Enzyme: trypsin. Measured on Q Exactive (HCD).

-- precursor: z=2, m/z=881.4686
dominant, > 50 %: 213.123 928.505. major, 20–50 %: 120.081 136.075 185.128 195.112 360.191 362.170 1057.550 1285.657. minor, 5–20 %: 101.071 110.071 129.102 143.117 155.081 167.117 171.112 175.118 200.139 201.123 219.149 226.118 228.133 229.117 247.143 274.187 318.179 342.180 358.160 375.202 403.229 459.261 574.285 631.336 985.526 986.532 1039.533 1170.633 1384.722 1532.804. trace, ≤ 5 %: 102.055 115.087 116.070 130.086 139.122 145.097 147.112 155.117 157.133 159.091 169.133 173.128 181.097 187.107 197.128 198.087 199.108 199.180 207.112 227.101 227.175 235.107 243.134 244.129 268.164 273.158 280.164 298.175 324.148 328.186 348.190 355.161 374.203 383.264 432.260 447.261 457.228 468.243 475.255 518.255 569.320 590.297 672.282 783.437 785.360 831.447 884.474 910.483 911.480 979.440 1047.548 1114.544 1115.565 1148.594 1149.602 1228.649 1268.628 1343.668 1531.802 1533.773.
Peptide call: TIM[Oxidation]IDLEPTVVDEIR at M+2
ID confidence: 0.99
Modifications: oxidation on M3
Chemical formula: C76H130N18O27S
Theoretical neutral mass: 1758.9074 Da
Observed mass: 1760.923 Da (M+2 peak)
Fragment annotation: 102.055 = imm. E, 175.118 = y1, 197.128 = b2-H2O, 298.175 = b3-CH4SO, 358.160 = int(DLE), 362.170 = b3, 447.261 = a4, 457.228 = int(VDEI), 475.255 = b4, 631.336 = y5, 831.447 = y7, 910.483 = y8-H2O, 911.480 = y8-NH3, 928.505 = y8, 1039.533 = y9-H2O, 1057.550 = y9, 1170.633 = y10, 1228.649 = b11, 1268.628 = y11-NH3, 1285.657 = y11, 1343.668 = b12